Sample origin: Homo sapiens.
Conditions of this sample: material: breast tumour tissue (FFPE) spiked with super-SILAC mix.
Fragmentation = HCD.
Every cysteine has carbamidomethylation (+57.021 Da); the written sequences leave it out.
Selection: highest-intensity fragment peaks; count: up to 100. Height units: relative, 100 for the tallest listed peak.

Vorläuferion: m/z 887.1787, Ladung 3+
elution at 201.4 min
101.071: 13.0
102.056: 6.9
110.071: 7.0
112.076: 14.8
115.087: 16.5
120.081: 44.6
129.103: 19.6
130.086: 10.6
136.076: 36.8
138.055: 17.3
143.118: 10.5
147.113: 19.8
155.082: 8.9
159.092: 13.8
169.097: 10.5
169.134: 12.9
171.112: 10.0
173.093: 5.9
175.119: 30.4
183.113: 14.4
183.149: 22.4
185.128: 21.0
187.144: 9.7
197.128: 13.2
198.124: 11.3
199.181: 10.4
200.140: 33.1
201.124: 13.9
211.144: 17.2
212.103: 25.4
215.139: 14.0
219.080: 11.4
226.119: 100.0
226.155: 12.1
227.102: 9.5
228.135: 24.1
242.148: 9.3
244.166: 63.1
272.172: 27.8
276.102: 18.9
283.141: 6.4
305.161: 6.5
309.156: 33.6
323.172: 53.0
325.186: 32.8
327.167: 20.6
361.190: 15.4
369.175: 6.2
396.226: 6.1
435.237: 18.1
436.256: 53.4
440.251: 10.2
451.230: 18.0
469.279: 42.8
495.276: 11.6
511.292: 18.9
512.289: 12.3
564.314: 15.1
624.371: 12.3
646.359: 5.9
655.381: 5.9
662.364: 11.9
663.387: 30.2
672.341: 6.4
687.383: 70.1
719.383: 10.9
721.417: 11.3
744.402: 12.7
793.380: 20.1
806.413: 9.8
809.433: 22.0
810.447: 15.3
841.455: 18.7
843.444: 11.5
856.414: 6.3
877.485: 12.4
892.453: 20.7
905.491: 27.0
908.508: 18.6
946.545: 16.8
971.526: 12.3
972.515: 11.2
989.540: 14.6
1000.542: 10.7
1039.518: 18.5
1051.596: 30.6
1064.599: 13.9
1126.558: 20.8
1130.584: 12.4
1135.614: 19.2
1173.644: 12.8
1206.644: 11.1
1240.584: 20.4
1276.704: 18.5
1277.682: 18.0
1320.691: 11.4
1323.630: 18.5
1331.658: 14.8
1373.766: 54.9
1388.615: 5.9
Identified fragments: 147.113 -> y1, 244.166 -> y2, 469.279 -> y4, 655.381 -> y6, 841.455 -> y7, 1051.596 -> y9, 1276.704 -> y11, 1373.766 -> y12, 687.383 -> y12 2+, 228.135 -> b2, 325.186 -> b3, 663.387 -> b6, 989.540 -> b9, 129.103 -> y1-H2O, 130.086 -> y1-NH3, 226.155 -> y2-H2O, 435.237 -> b4-H2O, 646.359 -> b6-NH3, 971.526 -> b9-H2O, 972.515 -> b9-NH3, 101.071 -> a1, 200.140 -> a2, 309.156 -> int. PQT-H2O, 323.172 -> int. PQP, 327.167 -> int. PQT, 436.256 -> int. PQPI, 440.251 -> int. IPQT, 511.292 -> int. PQTLA, 624.371 -> int. PQTLAL, 719.383 -> int. PPQPLW, 159.092 -> imm. W
Match: QVPQPIPQTLALPPQPLWSVPQPK (prob. 99%)
Elemental formula: C126H199N31O32 | Calculated monoisotopic mass: 2658.4897 Da | Bonds covered: 12 of 23 | From protein: Beta-casein (CSN2, P05814) | Taxon: Homo sapiens | Neutral mass: 2658.514 Da | Order taken from the database: Q1-V2, Q4-I6, P7-T9, L10-L12, P14-Q15, P16-L17, S19-V20, P21-Q22